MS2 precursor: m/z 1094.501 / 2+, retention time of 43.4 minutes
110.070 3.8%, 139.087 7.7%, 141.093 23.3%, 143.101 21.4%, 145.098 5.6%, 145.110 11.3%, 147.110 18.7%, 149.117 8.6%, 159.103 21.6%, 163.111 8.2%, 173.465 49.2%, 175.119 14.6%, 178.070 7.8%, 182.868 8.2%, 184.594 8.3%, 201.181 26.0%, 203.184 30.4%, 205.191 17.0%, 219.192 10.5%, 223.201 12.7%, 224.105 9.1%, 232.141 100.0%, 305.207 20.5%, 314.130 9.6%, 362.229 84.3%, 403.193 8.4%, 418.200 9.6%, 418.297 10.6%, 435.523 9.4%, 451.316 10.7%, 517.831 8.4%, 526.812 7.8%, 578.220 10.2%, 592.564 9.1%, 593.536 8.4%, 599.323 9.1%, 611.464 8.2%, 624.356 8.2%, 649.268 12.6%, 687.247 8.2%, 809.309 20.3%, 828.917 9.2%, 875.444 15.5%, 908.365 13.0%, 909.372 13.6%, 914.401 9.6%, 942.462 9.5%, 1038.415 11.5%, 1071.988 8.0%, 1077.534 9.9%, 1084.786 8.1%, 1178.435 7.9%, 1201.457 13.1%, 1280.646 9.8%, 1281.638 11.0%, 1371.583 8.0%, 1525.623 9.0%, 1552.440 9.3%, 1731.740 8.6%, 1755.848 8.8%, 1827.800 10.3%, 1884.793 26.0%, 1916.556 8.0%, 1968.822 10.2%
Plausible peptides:
#1 [iTRAQ8plex]-GPGSSQGLYEVC[Carbamidomethyl]AC[Carbamidomethyl]ADGR [90%]
Chemical formula: C82[13C]7H142N27[15N]O32S2; Cleavages seen: 9 of 17; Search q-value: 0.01
What each peak is:
m/z 175.119: y1 +R
m/z 232.141: y2 +G
m/z 418.200: y4 +AD
m/z 578.220: y5 +C[Carbamidomethyl]
m/z 649.268: y6 +A
m/z 809.309: y7 +C[Carbamidomethyl]
m/z 908.365: y8 +V
m/z 362.229: b1 +[iTRAQ8plex]-G
m/z 875.444: b7
m/z 1280.646: b10 +LYE
m/z 909.372: y8 isotope

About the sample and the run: Sample source (organism): Sus scrofa domesticus. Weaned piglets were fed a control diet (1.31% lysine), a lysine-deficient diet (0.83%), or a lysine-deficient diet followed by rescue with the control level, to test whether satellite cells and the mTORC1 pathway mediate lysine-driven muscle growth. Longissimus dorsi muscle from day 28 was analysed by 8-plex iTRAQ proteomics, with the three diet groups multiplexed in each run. Conditions of this sample: run type: fraction series; strain: Duroc x Landrace x Large White crossbred; material: longissimus dorsi skeletal muscle; multiplexed diets: control (1.31% lysine), lysine deficiency (0.83% lysine), lysine rescue, pooled reference; fraction: 10. The protease here was trypsin. Note that the data were acquired on Orbitrap Fusion with HCD fragmentation.